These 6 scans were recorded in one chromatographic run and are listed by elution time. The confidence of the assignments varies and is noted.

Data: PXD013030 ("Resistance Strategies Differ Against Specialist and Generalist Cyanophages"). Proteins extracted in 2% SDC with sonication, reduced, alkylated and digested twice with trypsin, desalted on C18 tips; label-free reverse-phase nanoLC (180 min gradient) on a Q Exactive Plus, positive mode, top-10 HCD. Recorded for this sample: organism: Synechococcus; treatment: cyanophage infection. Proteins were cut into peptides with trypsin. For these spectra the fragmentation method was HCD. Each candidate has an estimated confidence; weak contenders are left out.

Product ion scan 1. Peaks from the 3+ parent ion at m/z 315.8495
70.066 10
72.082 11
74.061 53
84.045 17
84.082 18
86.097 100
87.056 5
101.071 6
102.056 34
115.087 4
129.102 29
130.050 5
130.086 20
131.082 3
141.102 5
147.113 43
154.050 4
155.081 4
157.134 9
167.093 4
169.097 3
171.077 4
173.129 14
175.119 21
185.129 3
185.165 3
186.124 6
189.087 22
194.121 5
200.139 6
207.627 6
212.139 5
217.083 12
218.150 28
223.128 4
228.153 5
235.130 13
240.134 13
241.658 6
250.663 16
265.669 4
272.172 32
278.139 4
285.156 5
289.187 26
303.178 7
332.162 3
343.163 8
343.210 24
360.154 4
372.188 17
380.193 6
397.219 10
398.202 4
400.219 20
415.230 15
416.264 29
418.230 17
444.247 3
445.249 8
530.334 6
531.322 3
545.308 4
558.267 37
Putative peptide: [+57.0215]-AKASLEAAK
Confidence in the match: tentative, 60%
Also possible: AK[+57.0215]ASLEAAK (speculative, 10%)
Same sequence; the site is what is uncertain.
Peaks accounted for (first sequence): 74.061 (y_1++); 84.045 (imm. E-H2O); 84.082 (imm. K-NH3); 86.097 (imm. L/I); 101.071 (a_1+); 102.056 (imm. E); 129.102 (y_1-H2O+); 130.086 (y_1-NH3+); 147.113 (y_1+); 200.139 (y_2-H2O+); 218.150 (y_2+); 240.134 (b_2-NH3+); 289.187 (y_3+); 397.219 (b_4-H2O+); 398.202 (b_4-NH3+); 400.219 (b_8++); 415.230 (b_4+); 418.230 (y_4+)

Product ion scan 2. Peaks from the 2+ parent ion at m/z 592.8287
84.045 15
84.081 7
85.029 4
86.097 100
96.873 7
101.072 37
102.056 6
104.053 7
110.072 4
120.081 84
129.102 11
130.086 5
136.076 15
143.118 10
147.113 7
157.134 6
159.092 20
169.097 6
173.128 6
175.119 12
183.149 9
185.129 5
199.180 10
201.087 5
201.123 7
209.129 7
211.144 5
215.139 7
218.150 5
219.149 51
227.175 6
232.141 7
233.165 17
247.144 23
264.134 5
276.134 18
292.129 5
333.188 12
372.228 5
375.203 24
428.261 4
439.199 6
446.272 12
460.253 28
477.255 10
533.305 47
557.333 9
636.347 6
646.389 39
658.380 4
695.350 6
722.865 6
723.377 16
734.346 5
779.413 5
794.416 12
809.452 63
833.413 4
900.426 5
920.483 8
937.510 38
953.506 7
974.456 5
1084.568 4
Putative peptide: VFQYLSLTGR as its M+1 isotope
Confidence in the match: firm, 99%
Also possible: none found
Peaks accounted for: 84.045 (imm. Q-NH3); 86.097 (imm. L/I); 101.072 (imm. Q); 120.081 (imm. F); 136.076 (imm. Y); 173.128 (internal-LS-CO); 175.119 (y_1+); 201.123 (internal-LS); 215.139 (internal-LT); 219.149 (a_2+); 232.141 (y_2+); 247.144 (b_2+); 264.134 (internal-QY-CO); 276.134 (internal-FQ); 292.129 (internal-QY); 333.188 (y_3+); 375.203 (b_3+); 428.261 (y_4-H2O+); 439.199 (internal-FQY); 446.272 (y_4+); 460.253 (y_8-H2O++); 533.305 (y_5+); 646.389 (y_6+); 809.452 (y_7+); 920.483 (y_8-NH3+); 937.510 (y_8+)

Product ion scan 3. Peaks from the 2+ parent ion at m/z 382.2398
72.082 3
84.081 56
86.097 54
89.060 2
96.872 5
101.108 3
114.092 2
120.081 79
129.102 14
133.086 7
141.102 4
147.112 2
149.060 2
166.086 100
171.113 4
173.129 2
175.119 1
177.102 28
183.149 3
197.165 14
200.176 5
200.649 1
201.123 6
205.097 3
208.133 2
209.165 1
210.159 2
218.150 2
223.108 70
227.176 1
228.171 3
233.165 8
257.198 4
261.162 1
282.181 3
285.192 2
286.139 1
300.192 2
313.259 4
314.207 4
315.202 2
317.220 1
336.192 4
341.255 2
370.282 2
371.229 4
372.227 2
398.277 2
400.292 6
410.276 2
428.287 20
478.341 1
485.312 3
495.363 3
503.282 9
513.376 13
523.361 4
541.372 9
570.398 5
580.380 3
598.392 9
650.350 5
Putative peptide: KVSILGF
Confidence in the match: good, 95%
Also possible: none found
Peaks accounted for: 72.082 (imm. V); 84.081 (imm. K-NH3); 86.097 (imm. L/I); 101.108 (a_1+); 120.081 (imm. F); 166.086 (y_1+); 171.113 (internal-LG); 173.129 (internal-SI-CO); 200.176 (a_2+); 201.123 (internal-SI); 205.097 (y_2-H2O+); 210.159 (b_2-H2O+); 223.108 (y_2+); 227.176 (internal-IL); 228.171 (b_2+); 282.181 (internal-VSI-H2O); 300.192 (internal-VSI); 314.207 (internal-SIL); 315.202 (b_3+); 336.192 (y_3+); 371.229 (internal-SILG); 400.292 (a_4+); 410.276 (b_4-H2O+); 428.287 (b_4+); 513.376 (a_5+); 523.361 (b_5-H2O+); 541.372 (b_5+); 570.398 (a_6+); 580.380 (b_6-H2O+); 598.392 (b_6+)

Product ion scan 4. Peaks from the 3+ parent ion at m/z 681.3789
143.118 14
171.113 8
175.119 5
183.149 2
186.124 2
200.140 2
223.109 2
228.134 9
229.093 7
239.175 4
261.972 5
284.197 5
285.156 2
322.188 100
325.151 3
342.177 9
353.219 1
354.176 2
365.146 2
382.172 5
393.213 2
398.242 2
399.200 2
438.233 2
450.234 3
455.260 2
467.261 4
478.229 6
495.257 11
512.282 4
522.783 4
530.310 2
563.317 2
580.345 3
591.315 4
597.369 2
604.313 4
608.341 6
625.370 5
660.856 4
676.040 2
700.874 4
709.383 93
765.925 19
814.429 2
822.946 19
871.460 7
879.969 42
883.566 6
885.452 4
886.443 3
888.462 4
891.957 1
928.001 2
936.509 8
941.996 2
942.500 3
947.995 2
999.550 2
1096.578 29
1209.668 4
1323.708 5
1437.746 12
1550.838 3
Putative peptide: GLINNLPLYRPGISPN[+0.9840]FR
Confidence in the match: firm, 99%
Also possible: none found
Peaks accounted for: 143.118 (a_2+); 171.113 (b_2+); 175.119 (y_1+); 200.140 (internal-IN-CO); 228.134 (internal-IN); 229.093 (internal-NN); 284.197 (b_3+); 322.188 (y_2+); 342.177 (internal-INN); 398.242 (b_4+); 455.260 (internal-LINN); 495.257 (b_5-NH3+); 512.282 (b_5+); 522.783 (y_9++); 530.310 (internal-PLYR); 597.369 (a_6+); 604.313 (y_10++); 608.341 (b_6-NH3+); 625.370 (b_6+); 660.856 (y_11++); 700.874 (y_12-NH3++); 709.383 (y_12++); 765.925 (y_13++); 814.429 (y_14-NH3++); 822.946 (y_14++); 871.460 (y_15-NH3++); 879.969 (y_15++); 888.462 (y_8+); 928.001 (y_16-NH3++); 936.509 (y_16++)

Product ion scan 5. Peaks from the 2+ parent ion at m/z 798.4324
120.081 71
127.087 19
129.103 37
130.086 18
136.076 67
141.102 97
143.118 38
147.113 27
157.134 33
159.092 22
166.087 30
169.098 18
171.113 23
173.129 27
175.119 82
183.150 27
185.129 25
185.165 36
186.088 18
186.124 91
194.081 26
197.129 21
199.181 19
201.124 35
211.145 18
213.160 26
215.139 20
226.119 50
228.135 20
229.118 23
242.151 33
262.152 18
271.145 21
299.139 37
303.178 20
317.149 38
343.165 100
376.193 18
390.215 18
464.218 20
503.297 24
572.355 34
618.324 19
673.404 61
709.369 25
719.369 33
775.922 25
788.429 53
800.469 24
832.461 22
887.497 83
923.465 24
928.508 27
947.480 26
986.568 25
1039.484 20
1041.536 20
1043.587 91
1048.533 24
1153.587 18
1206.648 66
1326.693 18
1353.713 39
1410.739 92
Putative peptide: [+57.0215]-KGFYGVVDALINSR
Confidence in the match: tentative, 45%
Also possible: K[+57.0215]GFYGVVDALINSR (tentative, 45%)
Same sequence; the site is what is uncertain.
Peaks accounted for (first sequence): 120.081 (imm. F); 136.076 (imm. Y); 157.134 (internal-AL-CO); 175.119 (y_1+); 185.129 (internal-AL); 186.124 (b_1+); 226.119 (b_2-NH3+); 228.135 (internal-IN); 262.152 (y_2+); 376.193 (y_3+); 390.215 (b_3+); 673.404 (y_6+); 709.369 (b_6+); 788.429 (y_7+); 887.497 (y_8+); 923.465 (b_8+); 986.568 (y_9+); 1043.587 (y_10+); 1206.648 (y_11+); 1353.713 (y_12+); 1410.739 (y_13+)

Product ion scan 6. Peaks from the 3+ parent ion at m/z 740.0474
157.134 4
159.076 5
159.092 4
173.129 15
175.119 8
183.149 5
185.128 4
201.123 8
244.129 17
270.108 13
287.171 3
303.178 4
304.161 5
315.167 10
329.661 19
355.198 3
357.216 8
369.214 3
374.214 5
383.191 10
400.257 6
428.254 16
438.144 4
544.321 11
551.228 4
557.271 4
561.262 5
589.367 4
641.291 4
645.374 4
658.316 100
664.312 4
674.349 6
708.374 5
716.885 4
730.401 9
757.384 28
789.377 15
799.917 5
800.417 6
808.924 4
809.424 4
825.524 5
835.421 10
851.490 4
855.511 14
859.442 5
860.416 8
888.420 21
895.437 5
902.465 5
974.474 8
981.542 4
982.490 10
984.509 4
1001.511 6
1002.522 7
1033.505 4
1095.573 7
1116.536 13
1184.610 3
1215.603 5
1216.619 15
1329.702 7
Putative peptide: SGVIAPYGGSLVDLMVPQEER as its M+1 isotope
Confidence in the match: firm, 99%
Also possible: none found
Peaks accounted for: 157.134 (internal-IA-CO); 173.129 (internal-SL-CO); 175.119 (y_1+); 185.128 (internal-IA); 201.123 (internal-SL); 244.129 (b_3+); 304.161 (y_2+); 315.167 (internal-GGSL); 329.661 (y_5++); 357.216 (b_4+); 400.257 (a_5+); 428.254 (b_5+); 561.262 (y_4+); 641.291 (y_5-NH3+); 658.316 (y_5+); 757.384 (y_6+); 888.420 (y_7+); 895.437 (y_16++); 984.509 (b_11-H2O+); 1001.511 (y_8+); 1002.522 (b_11+); 1116.536 (y_9+); 1215.603 (y_10+); 1216.619 (b_13+); 1329.702 (b_14+)